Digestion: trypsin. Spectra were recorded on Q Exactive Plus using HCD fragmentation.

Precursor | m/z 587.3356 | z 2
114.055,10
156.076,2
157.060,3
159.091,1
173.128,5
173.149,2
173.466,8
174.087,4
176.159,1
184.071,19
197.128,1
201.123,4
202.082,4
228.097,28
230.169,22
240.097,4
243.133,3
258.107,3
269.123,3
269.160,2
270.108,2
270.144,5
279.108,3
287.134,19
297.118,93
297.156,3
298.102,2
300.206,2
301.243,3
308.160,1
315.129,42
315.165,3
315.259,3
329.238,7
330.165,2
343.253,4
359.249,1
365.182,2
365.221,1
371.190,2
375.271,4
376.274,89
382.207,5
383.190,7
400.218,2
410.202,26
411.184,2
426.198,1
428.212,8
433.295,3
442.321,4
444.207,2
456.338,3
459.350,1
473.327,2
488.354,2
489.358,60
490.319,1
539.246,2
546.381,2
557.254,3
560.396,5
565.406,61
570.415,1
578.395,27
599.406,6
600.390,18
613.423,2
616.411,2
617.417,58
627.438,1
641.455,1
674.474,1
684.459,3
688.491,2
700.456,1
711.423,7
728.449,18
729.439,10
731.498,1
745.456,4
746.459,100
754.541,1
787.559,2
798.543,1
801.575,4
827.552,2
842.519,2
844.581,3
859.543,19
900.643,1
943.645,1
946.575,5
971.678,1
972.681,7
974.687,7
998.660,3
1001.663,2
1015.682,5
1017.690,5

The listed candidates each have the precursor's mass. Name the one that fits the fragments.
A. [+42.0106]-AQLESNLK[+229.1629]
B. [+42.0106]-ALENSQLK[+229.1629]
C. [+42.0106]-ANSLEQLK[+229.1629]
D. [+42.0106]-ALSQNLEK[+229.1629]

It is C, [+42.0106]-ANSLEQLK[+229.1629].

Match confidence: near certain
Peaks accounted for: {"y4": 746.459, "b3-H2O": 297.118, "y1": 376.274, "y2": 489.358, "y3": 617.417, "b3": 315.129, "b2": 228.097, "b4-H2O": 410.202, "intact tag": 230.169, "int(NS-H2O)": 184.071, "a3": 287.134, "y5": 859.543, "y3-NH3": 600.390, "y4-H2O": 728.449, "y4-NH3": 729.439, "b1": 114.055, "b4": 428.212, "y3-H2O": 599.406, "y6": 946.575, "int(SL-CO)": 173.128, "int(NS)": 202.082, "int(NS-CO)": 174.087, "int(SL)": 201.123, "int(EQ-H2O)": 240.097, "int(NSL-H2O)": 297.156, "b5": 557.254, "int(EQ)": 258.107, "int(NSL)": 315.165, "int(LE)": 243.133, "a4": 400.218, "int(LEQ)": 371.190, "int(NSLE)": 444.207, "y5-NH3": 842.519, "int(SLE)": 330.165, "b4-NH3": 411.184, "b5-H2O": 539.246, "b3-NH3": 298.102, "y4-NH3++": 365.221, "y1-NH3": 359.249}